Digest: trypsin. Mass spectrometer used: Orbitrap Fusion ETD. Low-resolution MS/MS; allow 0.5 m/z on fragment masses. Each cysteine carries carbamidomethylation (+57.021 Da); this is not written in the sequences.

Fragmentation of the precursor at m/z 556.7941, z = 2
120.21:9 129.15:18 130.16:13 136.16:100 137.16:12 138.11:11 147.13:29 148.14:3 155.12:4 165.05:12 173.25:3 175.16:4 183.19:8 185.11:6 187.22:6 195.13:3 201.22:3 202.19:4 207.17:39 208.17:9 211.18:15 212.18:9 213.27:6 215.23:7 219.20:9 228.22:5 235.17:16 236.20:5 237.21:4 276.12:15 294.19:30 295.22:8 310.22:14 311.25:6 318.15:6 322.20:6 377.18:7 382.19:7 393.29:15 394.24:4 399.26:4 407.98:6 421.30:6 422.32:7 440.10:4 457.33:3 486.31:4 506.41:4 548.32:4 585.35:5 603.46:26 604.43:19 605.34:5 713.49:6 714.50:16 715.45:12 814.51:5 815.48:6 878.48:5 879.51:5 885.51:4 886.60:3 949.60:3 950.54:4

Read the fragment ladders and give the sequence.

Converting the precursor at m/z 556.7941 (2+) to neutral mass gives 1111.574 Da.

y-ion ladder, read starting at the C-terminus, from H2O plus a proton (19.018):
y1 147.13: +128.11 = K/Q
y2 294.19: +147.06 = F
y3 393.29: +99.10 = V
y4 506.41: +113.12 = L/I
y5 603.46: +97.05 = P
y7 878.48: +275.02 = possibly C(+57.02) + D, or F + K/Q, or K/Q + M(+15.99) (order not shown)
y8 949.60: +71.12 = A
Going from the last y ion to the whole peptide (MH+): 162.98 = Y

b ladder from the N-terminus, baseline proton = 1.007:
b2 235.17: +234.16 = possibly A + Y, or F + S, or H + P, or M(+15.99) + S (order not shown)
b3 382.19: +147.02 = a mass that would fit F, or M(+15.99)

Across the two ladders, b 382.19 to the complement of y 603.46: 127.94 = K/Q

Putting the steps together: YA[147.02](K/Q)PLVF(K/Q). This is not a full sequence. L stands for leucine or isoleucine, which have the same mass.

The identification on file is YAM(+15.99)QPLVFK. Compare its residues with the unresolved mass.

The gap of 147.02 is M(+15.99), calculated 147.035.
Total: 1111.574 Da calculated, 1111.574 Da from the precursor.

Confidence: 99%
Marked peaks:
- immonium F, 120.21
- y1-H2O, 129.15
- y1, 147.13
- a2, 207.17
- b2, 235.17
- y2-H2O, 276.12
- y2, 294.19
- b3, 382.19
- y3, 393.29
- y3 M+1, 394.24
- y4, 506.41
- y5, 603.46
- y6-H2O, 713.49
- y6-NH3, 714.50
- y7, 878.48
- y8, 949.60